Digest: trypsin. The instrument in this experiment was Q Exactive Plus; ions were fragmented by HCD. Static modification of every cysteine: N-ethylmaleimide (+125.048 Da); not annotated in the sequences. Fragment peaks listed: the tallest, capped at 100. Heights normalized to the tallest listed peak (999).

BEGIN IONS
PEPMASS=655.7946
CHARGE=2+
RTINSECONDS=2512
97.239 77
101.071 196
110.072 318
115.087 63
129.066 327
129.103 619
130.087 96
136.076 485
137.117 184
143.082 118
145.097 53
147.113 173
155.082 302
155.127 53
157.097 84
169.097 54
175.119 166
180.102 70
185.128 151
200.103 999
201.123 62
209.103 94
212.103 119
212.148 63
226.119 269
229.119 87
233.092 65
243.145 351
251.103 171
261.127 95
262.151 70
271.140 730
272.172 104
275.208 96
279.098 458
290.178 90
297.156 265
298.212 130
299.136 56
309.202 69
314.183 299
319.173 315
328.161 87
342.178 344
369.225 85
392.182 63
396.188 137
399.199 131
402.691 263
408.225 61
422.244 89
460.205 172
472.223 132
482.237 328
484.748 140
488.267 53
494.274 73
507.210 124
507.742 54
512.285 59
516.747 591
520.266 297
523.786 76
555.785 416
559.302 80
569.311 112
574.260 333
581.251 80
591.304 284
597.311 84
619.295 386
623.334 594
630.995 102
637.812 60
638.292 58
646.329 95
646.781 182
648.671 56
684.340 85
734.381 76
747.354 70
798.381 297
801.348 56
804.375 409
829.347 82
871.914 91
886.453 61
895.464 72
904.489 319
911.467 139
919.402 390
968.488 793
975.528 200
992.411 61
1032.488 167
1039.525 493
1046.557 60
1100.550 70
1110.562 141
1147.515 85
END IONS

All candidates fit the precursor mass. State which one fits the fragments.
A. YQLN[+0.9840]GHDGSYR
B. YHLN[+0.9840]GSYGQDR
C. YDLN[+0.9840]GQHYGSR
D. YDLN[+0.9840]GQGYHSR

Option C.

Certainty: firm, 99%
What each peak is: 101.071 -> imm. Q; 110.072 -> imm. H; 136.076 -> imm. Y; 175.119 -> y1; 251.103 -> a2; 262.151 -> y2; 279.098 -> b2; 319.173 -> y3; 392.182 -> b3; 402.691 -> y7²⁺; 460.205 -> y8²⁺; 482.237 -> y4; 507.210 -> b4; 507.742 -> y9-H2O²⁺; 516.747 -> y9²⁺; 574.260 -> y10²⁺; 619.295 -> y5; 646.781 -> prec-H2O²⁺; 747.354 -> y6; 801.348 -> a7; 804.375 -> y7; 829.347 -> b7; 919.402 -> y8; 992.411 -> b8; 1032.488 -> y9; 1147.515 -> y10